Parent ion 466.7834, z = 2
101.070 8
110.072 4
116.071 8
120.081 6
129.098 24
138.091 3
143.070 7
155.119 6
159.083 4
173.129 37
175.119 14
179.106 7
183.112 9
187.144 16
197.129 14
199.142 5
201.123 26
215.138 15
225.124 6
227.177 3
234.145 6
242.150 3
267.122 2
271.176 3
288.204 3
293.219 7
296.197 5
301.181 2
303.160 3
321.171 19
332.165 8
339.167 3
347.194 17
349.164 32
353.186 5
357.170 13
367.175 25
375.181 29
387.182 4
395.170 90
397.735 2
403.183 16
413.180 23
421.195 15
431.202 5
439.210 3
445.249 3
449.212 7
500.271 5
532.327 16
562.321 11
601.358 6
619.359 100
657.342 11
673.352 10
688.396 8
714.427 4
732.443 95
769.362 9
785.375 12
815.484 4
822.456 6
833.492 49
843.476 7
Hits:
* VTISMLLR - about even
* VTLSMILR - about even
Leucine and isoleucine cannot be told apart here.
Measured neutral mass: 931.552 Da
Matched peaks, assuming the first:
101.070 8 ?
110.072 4 ?
116.071 8 ?
120.081 6 ?
129.098 24 ?
138.091 3 ?
143.070 7 ?
155.119 6 ?
159.083 4 ?
173.129 37 a2
175.119 14 y1
179.106 7 ?
183.112 9 b2-18
187.144 16 int(TI-28)
197.129 14 int(TI-18)
199.142 5 ?
201.123 26 b2
215.138 15 int(TI)
225.124 6 ?
227.177 3 int(LL)
234.145 6 ?
242.150 3 ?
267.122 2 ?
271.176 3 y2-17
288.204 3 y2
293.219 7 ?
296.197 5 b3-18
301.181 2 y5-18^2
303.160 3 ?
321.171 19 ?
332.165 8 int(ISM)
339.167 3 ?
347.194 17 ?
349.164 32 ?
353.186 5 ?
357.170 13 ?
367.175 25 ?
375.181 29 ?
387.182 4 ?
395.170 90 ?
397.735 2 ?
403.183 16 ?
413.180 23 ?
421.195 15 ?
431.202 5 ?
439.210 3 ?
445.249 3 int(ISML)
449.212 7 ?
500.271 5 ?
532.327 16 y4
562.321 11 ?
601.358 6 ?
619.359 100 y5
657.342 11 ?
673.352 10 ?
688.396 8 ?
714.427 4 y6-18
732.443 95 y6
769.362 9 ?
785.375 12 ?
815.484 4 y7-18
822.456 6 ?
833.492 49 y7
843.476 7 ?

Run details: Peptides were generated by digestion with trypsin.